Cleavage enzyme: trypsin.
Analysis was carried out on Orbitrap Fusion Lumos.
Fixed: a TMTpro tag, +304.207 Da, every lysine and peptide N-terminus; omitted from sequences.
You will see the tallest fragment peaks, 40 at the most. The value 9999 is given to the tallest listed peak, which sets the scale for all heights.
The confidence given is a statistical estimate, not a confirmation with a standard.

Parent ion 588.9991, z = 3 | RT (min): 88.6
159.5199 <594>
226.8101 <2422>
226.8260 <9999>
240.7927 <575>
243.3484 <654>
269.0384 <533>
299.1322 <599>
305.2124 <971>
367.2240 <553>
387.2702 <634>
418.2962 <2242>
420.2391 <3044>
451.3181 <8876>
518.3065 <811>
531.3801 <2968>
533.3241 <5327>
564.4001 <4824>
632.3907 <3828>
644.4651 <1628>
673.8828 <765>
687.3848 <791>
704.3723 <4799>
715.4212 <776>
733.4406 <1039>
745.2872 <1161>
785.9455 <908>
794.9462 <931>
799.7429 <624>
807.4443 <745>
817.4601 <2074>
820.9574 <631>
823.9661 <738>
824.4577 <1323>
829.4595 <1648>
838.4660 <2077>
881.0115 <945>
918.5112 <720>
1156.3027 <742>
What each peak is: y3 +IVR at 387.2702, y4 +M at 518.3065, y6 +DA at 704.3723, y7 +L at 817.4601, y8 +T at 918.5112, b1 +D at 420.2391, b2 +I at 533.3241, b3 +V at 632.3907, b4 +T at 733.4406, b4-H2O at 715.4212, b5-H2O at 829.4595, whole tag at 305.2124
Matches:
  DIVTNTLDAMIVR (prob. 99%)
Modified residues: only the fixed ones; Molecular formula: C70[13C]7H134N18[15N]2O24S; Cleavages seen: 9 of 12; Order not fixed by the main ion series: D8-A9, I11-R13